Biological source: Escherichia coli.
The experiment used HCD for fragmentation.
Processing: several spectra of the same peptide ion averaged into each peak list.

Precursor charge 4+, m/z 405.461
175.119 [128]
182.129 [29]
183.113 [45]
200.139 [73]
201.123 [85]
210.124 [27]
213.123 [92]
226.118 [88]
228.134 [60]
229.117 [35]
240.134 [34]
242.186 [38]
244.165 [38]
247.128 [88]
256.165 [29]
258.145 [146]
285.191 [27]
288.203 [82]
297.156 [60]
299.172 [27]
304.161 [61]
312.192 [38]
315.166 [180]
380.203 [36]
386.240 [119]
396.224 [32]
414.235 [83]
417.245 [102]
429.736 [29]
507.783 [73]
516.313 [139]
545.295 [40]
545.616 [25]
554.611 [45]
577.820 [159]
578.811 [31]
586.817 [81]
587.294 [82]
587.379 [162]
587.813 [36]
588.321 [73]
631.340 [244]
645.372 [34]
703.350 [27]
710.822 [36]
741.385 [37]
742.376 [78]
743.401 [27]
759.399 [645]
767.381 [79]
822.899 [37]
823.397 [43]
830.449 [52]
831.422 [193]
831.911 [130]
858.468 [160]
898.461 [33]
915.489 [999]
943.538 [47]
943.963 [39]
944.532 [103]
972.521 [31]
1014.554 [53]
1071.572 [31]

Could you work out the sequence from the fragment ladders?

Converting the precursor at m/z 405.461 (4+) to neutral mass gives 1617.815 Da.

y series, reading in from the C-terminus, initial value water plus a proton (19.018):
y1 175.119: +156.101 = R
y2 304.161: +129.042 = E
y3 417.245: +113.084 = L/I
y4 516.313: +99.068 = V
y5 631.340: +115.027 = D
y6 759.399: +128.059 = Q
y7 858.468: +99.069 = V
y8 915.489: +57.021 = G
y9 1014.554: +99.065 = V
y10 1071.572: +57.018 = G
From the last y ion to the intact peptide (MH+): 547.25 = an unresolved gap

That gives [gap 547.25]GVGVQDVLER; these steps do not settle the rest. Each L may be isoleucine.

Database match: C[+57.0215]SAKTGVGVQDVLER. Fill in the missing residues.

C[+57.0215]SAKT weighs 547.242, for the gap of 547.25.
The peptide's calculated mass is 1617.814 Da.

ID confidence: 99%
Assignments:
175.119 y1
304.161 y2
417.245 y3
516.313 y4
631.340 y5
759.399 y6
380.203 y6²⁺
858.468 y7
429.736 y7²⁺
915.489 y8
1014.554 y9
507.783 y9²⁺
1071.572 y10
586.817 y11²⁺
741.385 y6-H2O
742.376 y6-NH3
898.461 y8-NH3
200.139 int(AK)
228.134 int(VQ)
240.134 int(TGV-H2O)
256.165 int(VGV)
258.145 int(TGV)
315.166 int(TGVG)
386.240 int(KTGV)